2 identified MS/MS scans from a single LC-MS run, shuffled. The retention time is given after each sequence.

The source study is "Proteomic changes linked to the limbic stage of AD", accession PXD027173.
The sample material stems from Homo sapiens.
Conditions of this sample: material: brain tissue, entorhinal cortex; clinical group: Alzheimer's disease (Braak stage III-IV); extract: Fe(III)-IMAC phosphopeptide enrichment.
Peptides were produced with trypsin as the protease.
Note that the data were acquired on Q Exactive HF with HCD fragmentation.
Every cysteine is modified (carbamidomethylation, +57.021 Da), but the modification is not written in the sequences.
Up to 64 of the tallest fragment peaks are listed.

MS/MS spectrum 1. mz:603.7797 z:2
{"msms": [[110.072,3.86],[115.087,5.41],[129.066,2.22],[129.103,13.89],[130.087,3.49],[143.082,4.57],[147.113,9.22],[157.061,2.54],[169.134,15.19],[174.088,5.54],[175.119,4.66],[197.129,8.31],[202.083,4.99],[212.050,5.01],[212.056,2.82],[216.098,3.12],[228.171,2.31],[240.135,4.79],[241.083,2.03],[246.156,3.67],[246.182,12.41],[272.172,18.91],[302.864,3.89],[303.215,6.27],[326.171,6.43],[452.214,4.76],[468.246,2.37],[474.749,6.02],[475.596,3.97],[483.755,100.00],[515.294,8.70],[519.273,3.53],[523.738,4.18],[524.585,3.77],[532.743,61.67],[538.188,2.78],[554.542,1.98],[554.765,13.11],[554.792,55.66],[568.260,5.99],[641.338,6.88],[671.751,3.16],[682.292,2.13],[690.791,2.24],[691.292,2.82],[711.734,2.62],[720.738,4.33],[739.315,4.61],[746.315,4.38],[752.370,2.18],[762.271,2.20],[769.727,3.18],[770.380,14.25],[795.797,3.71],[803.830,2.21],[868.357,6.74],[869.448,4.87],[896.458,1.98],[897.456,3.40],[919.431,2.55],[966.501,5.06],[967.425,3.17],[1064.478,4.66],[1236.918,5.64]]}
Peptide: AAPVEGS(ph)PDRK
Assignment confidence: 0.99
Fragment annotation: 147.113 y1; 303.215 y2; 515.294 y4; 682.292 y5; 739.315 y6; 868.357 y7; 967.425 y8; 1064.478 y9; 532.743 y9++; 568.260 y10++; 143.082 b2; 240.135 b3; 468.246 b5; 129.103 y1-H2O; 130.087 y1-NH3; 641.338 y6-H3PO4; 770.380 y7-H3PO4; 869.448 y8-H3PO4; 966.501 y9-H3PO4; 483.755 y9-H3PO4++; 523.738 y9-H2O++; 519.273 y10-H3PO4++; 115.087 a2; 554.792 precursor-H3PO4++; 169.134 internal PV-CO; 197.129 internal PV; 326.171 internal PVE
RT (min): 16.0

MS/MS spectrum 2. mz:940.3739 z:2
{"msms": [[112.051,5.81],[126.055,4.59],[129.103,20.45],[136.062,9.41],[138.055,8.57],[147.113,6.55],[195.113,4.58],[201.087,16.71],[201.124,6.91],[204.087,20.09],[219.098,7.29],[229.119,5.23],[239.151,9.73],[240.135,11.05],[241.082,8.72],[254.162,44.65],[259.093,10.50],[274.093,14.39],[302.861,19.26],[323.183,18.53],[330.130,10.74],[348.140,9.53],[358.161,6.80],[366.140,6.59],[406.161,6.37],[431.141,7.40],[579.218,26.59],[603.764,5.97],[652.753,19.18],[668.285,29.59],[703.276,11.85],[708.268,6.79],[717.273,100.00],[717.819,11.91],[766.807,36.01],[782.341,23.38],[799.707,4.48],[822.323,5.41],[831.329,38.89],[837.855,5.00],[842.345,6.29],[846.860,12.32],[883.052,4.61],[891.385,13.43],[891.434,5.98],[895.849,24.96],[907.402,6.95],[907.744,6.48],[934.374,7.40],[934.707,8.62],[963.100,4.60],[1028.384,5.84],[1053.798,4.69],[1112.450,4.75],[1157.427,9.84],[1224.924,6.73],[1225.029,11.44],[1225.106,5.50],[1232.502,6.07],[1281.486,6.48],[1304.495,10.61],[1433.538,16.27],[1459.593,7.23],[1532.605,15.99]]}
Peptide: RPS(ph)PHDEEEFEVEEA
Assignment confidence: 0.99
Fragment annotation: 219.098 y2; 348.140 y3; 1459.593 y12; 254.162 b2; 1028.384 b8; 1157.427 b9; 579.218 b9++; 1304.495 b10; 652.753 b10++; 1433.538 b11; 717.273 b11++; 1532.605 b12; 766.807 b12++; 831.329 b13++; 895.849 b14++; 201.087 y2-H2O; 330.130 y3-H2O; 323.183 b3-H3PO4; 603.764 b10-H3PO4++; 668.285 b11-H3PO4++; 708.268 b11-H2O++; 717.819 b12-H3PO4++; 782.341 b13-H3PO4++; 822.323 b13-H2O++; 846.860 b14-H3PO4++; 891.385 precursor-H3PO4++; 201.124 internal EV-CO; 229.119 internal EV; 241.082 internal EE-H2O; 259.093 internal EE; 358.161 internal EVE; 406.161 internal EEF
RT (min): 64.2